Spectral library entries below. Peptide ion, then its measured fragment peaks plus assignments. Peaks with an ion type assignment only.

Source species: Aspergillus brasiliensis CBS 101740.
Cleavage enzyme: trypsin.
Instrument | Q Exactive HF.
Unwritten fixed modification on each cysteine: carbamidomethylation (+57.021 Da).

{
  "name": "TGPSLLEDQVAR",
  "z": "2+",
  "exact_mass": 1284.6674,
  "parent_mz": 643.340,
  "mz": [175.119, 473.283, 564.298, 588.307, 717.349, 830.434, 943.507, 1030.546],
  "h": [31, 28, 19, 22, 47, 100, 40, 37],
  "label": ["y1+", "y4+", "y10++", "y5+", "y6+", "y7+", "y8+", "y9+"]
}
Certainty: confident, 99%

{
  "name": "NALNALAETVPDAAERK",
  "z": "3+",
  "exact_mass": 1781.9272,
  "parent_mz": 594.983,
  "mz": [129.102, 130.086, 147.112, 157.134, 158.092, 185.092, 185.128, 186.087, 201.088, 213.086, 228.134, 271.177, 282.145, 284.124, 299.170, 302.135, 370.209, 393.708, 484.254, 574.330, 580.305, 689.352, 786.409, 885.476, 986.523, 1115.566, 1186.596],
  "h": [18, 5, 8, 10, 44, 5, 11, 37, 6, 9, 6, 5, 9, 7, 43, 7, 9, 21, 8, 28, 6, 13, 100, 13, 20, 17, 16],
  "label": ["y1-H2O+", "y1-NH3+", "y1+", "int. AL-CO", "a2+", "int. PD-CO", "int. AL", "b2+", "int. AE", "int. PD", "int. LN", "a3+", "b3-NH3+", "int. PDA", "b3+", "int. AET", "int. ALNA", "y7++", "b5+", "y5+", "b6-NH3+", "y6+", "y7+", "y8+", "y9+", "y10+", "y11+"]
}
Certainty: confident, 99%

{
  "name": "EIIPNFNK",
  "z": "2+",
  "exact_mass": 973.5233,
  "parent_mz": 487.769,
  "mz": [70.066, 84.081, 86.097, 102.055, 120.081, 129.102, 130.087, 147.112, 184.108, 212.103, 215.139, 225.123, 243.133, 244.131, 261.156, 262.117, 301.649, 310.163, 359.169, 366.704, 390.214, 408.224, 473.212, 505.239, 522.263, 602.290, 619.319, 732.405],
  "h": [10, 6, 100, 3, 8, 15, 3, 7, 3, 19, 57, 9, 29, 3, 10, 4, 3, 21, 13, 2, 2, 15, 6, 3, 9, 6, 58, 10],
  "label": ["imm P", "imm K-NH3", "imm L/I", "a1+", "imm F", "y1-H2O+", "y1-NH3+", "y1+", "int. PN-CO", "int. PN", "a2+", "b2-H2O+", "b2+", "y2-NH3+", "y2+", "int. NF", "y5-NH3++", "y5++", "int. PNF", "y6++", "y3-H2O+", "y3+", "int. PNFN", "y4-NH3+", "y4+", "y5-NH3+", "y5+", "y6+"]
}
Certainty: confident, 99%

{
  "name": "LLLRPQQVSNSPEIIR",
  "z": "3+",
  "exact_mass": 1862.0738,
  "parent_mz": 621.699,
  "mz": [157.109, 175.118, 199.181, 226.117, 227.175, 425.264, 496.363, 627.381, 714.410, 762.409, 810.442, 818.958, 828.447, 849.526, 875.513, 915.494, 1014.548],
  "h": [16, 49, 87, 24, 31, 23, 19, 75, 35, 21, 35, 100, 43, 58, 25, 95, 32],
  "label": ["y1-H2O+", "y1+", "a2+", "int. PQ", "b2+", "b7++", "b4+", "y5+", "y6+", "y13++", "y7-H2O+", "y14++", "y7+", "b7+", "y15++", "y8+", "y9+"]
}
Certainty: confident, 99%

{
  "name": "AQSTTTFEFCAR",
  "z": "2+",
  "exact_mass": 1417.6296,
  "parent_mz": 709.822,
  "mz": [175.118, 183.076, 200.102, 287.134, 553.252, 682.293, 829.362, 930.415, 1031.454, 1132.494, 1201.525, 1219.539],
  "h": [21, 40, 72, 12, 31, 27, 40, 53, 32, 32, 9, 100],
  "label": ["y1+", "b2-NH3+", "b2+", "b3+", "y4+", "y5+", "y6+", "y7+", "y8+", "y9+", "y10-H2O+", "y10+"]
}
Certainty: confident, 99%